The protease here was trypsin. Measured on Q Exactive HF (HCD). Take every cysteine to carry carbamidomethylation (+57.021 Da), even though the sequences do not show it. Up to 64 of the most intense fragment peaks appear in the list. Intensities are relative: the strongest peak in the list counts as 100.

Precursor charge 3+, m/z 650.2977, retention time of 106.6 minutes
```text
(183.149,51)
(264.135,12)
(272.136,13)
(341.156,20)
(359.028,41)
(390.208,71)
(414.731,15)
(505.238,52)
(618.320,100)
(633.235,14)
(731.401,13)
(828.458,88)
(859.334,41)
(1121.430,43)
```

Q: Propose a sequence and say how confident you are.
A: {"RDS[Phospho]PPPEFDPILDGTGR": "99%"}

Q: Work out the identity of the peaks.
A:
390.208,y4
505.238,y5
618.320,y6
731.401,y7
828.458,y8
414.731,y8^2
272.136,b2
633.235,b5
859.334,b7
1121.430,b9
341.156,b3-H3PO4